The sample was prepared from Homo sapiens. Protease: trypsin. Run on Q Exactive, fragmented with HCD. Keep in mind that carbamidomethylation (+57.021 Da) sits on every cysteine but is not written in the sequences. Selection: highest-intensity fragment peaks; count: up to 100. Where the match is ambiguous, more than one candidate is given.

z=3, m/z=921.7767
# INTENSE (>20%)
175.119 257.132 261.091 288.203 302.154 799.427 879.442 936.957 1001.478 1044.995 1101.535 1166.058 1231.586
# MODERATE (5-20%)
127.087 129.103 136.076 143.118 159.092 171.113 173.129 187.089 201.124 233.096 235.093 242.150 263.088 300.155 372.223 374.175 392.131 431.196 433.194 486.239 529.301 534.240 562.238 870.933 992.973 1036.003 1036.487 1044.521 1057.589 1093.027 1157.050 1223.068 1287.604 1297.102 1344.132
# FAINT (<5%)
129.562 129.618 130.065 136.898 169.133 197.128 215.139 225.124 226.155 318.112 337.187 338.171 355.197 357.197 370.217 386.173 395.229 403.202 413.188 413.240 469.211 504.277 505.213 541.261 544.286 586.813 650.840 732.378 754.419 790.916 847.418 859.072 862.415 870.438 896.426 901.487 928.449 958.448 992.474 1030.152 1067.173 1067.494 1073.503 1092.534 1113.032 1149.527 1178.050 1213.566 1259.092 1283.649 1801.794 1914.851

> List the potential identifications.
GLMMELSEDCPSIQDRFHLSEIR (prob. 99%)

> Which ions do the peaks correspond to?
y17++ 1044.995
y14++ 879.442
y18++ 1101.535
b3+ 302.154
y19++ 1166.058
y2+ 288.203
y20++ 1231.586
y16++ 1001.478
y15++ 936.957
y13++ 799.427
y1+ 175.119
ME internal 261.091
a2+ 143.118
b2+ 171.113
MME internal 392.131
MM-CO internal 235.093
MM internal 263.088
y21++ 1297.102
y8++ 529.301
y17-NH3++ 1036.487
y19-H2O++ 1157.050
y8+ 1057.589
b5+ 562.238
LS-CO internal 173.129
y18-NH3++ 1093.027
ME-CO internal 233.096
LS internal 201.124
y14-NH3++ 870.933
MEL internal 374.175
y16-H2O++ isotope 992.973
a5+ 534.240
b4+ 433.194
y20-NH3++ 1223.068
IQ internal 242.150
y18-H2O++ 1092.534
y15-NH3++ 928.449
y16-H2O++ 992.474
y4+ 504.277
y10++ 650.840
y7+ 901.487
y13-NH3++ 790.916
y6+ 754.419
LMME internal 505.213
y14-H2O++ 870.438
PSIQD internal 541.261
y10-NH3+ 1283.649
y9++ 586.813